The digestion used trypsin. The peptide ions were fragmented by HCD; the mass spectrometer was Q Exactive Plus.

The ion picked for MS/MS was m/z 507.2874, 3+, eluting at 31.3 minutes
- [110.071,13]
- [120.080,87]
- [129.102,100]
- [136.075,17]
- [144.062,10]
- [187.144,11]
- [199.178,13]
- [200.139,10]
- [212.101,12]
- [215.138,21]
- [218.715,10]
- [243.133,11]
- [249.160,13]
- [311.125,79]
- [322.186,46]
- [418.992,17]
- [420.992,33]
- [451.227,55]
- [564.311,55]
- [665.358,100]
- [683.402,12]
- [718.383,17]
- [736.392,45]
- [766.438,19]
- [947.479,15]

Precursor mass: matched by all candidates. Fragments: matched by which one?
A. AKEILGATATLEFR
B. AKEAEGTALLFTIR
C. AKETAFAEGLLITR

A, i.e. AKEILGATATLEFR. Matched b and y ion counts: 7 for A, 1 for B and 1 for C.

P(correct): 99%
Fragment assignments:
665.358 y5+
120.080 immonium F
564.311 y4+
451.227 y3+
322.186 y2+
736.392 y6+
215.138 internal TL
766.438 b8-H2O+
718.383 y6-H2O+
947.479 y9-H2O+
683.402 b7+
187.144 internal TL-CO
243.133 internal EI
200.139 b2+